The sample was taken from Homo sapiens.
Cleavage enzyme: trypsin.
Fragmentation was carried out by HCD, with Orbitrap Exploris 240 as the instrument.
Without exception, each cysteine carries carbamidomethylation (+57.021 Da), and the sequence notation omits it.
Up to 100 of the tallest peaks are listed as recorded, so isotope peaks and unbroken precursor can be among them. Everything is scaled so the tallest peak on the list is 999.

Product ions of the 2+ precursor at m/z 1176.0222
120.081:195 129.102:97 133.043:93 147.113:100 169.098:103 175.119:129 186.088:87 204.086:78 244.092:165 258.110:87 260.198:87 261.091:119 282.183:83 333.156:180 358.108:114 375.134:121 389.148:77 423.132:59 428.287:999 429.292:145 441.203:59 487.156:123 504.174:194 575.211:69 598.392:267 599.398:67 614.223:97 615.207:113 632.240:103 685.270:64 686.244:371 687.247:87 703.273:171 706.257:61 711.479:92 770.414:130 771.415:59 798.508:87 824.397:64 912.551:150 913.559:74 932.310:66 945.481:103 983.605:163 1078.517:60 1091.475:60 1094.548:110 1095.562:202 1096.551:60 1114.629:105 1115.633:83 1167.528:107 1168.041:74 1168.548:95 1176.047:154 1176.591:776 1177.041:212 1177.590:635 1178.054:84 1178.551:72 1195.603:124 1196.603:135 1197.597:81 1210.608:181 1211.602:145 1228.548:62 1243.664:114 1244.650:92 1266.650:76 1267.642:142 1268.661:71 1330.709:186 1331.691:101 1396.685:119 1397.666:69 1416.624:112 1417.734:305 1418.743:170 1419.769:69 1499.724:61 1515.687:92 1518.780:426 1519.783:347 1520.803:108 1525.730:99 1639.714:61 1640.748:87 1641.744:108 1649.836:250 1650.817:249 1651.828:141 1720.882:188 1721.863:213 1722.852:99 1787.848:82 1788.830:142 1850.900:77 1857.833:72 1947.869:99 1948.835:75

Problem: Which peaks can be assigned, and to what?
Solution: 129.102 y1-H2O, 147.113 y1, 260.198 y2, 282.183 int LPA, 358.108 b3, 389.148 int MEQ, 428.287 y4, 429.292 y4 13C, 487.156 b4, 504.174 int DMEQ, 598.392 y6, 599.398 y6 13C, 615.207 b5, 686.244 b6, 687.247 b6 13C, 711.479 y7, 798.508 y8, 824.397 y16-H2O++, 912.551 y9, 913.559 y9 13C, 1114.629 y11, 1115.633 y11 13C, 1167.528 prec-NH3++, 1243.664 y12, 1330.709 y13, 1417.734 y14, 1418.743 y14 13C, 1518.780 y15, 1519.783 y15 13C

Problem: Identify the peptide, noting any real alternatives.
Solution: (-17.03)-QDMEQAM(+15.99)TSSEMANSLGLPALK
How sure: high, 90%

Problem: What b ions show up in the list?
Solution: b3, b4, b5 and b6.

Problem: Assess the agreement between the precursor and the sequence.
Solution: Calc. m/z 1176.0318, error -8.2 ppm.

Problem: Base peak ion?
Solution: m/z: 428.287 | Ion: y4 | Description: the last 4 residues (PALK), charge 1+